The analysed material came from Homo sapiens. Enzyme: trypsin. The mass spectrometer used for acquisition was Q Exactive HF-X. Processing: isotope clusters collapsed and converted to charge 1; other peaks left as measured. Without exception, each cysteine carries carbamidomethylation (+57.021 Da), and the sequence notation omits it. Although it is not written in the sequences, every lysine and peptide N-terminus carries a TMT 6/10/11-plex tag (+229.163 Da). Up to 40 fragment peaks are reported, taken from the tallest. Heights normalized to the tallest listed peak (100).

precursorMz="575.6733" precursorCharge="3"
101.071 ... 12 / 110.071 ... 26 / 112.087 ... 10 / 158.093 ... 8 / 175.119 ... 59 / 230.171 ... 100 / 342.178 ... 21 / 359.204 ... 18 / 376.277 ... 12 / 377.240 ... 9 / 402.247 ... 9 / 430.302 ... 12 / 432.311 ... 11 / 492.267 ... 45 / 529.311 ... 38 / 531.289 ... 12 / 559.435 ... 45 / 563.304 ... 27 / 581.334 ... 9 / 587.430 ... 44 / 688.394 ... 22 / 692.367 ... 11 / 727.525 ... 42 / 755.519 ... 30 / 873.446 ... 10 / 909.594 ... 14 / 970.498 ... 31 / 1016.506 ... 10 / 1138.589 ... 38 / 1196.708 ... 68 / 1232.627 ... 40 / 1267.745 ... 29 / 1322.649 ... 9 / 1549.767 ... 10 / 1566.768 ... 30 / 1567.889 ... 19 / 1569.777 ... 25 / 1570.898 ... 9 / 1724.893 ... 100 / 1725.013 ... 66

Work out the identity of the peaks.
175.12 (y_1), 359.20 (y_3), 529.31 (y_5), 873.45 (y_9), 970.50 (y_10), 1138.59 (y_12), 587.43 (b_1), 755.52 (b_3), 909.59 (b_5), 1196.71 (b_8), 1267.75 (b_9), 158.09 (y_1-17), 342.18 (y_3-17), 559.44 (a_1), 727.53 (a_3), 1725.01 (parent), 112.09 (imm(R-17)), 230.17 (intact tag)

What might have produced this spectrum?
KPAPGATDAVPSR, confident

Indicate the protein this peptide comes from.
RNA polymerase II elongation factor ELL (ELL, P55199), residues 164 to 176.

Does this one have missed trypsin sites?
No site was missed.